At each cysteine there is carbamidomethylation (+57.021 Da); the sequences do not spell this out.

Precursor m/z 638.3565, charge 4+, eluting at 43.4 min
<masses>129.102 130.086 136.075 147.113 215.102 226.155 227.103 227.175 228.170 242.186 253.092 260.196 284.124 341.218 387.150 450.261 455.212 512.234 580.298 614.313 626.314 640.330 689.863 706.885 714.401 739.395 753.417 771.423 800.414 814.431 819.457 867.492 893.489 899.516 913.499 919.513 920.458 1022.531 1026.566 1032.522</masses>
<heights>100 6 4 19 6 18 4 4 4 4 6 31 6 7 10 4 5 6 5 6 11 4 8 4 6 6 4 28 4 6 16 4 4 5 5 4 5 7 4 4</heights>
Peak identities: 147.113: y1, 260.196: y2, 714.401: y6, 771.423: y7, 899.516: y8, 450.261: y8(2+), 706.885: y13(2+), 819.457: y15(2+), 919.513: y17(2+), 1026.566: y19(2+), 228.170: b2, 614.313: b6, 800.414: b8, 913.499: b9, 129.102: y1-H2O, 130.086: y1-NH3, 242.186: y2-H2O, 753.417: y7-H2O, 867.492: y16-NH3(2+), 284.124: internal GPE, 387.150: internal GDVD, 455.212: internal PEID, 626.314: internal PKVEGD
Interpretation: VKGDVDVSLPKVEGDLKGPEIDIK
Assignment confidence: firm
Mods: none | Chemical formula: C113H192N28O38 | Calculated mass: 2549.3952 Da | Mass error: +0.7 ppm | Matched intensity: 74% | Bond coverage: 12 of 23 | Source protein: Neuroblast differentiation-associated protein AHNAK (AHNAK, Q09666) | Location: 4399-4422 | Taxon: Homo sapiens | Residues the ladder does not order: V1-K2, G3-V5, P10-K11, V12-L16, P19-D22

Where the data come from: Sample source (organism): Homo sapiens. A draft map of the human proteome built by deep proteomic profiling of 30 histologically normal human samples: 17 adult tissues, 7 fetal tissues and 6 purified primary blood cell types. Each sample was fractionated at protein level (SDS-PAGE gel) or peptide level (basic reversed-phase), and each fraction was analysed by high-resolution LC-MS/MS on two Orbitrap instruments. Sample conditions: clinical group: histologically normal; time: fetal; material: heart; extract: basic reversed-phase peptide fractionation; method: basic reversed-phase fractionation, LTQ Orbitrap Elite; fraction: 02. Digestion of the proteins employed trypsin. The method of fragmentation was HCD.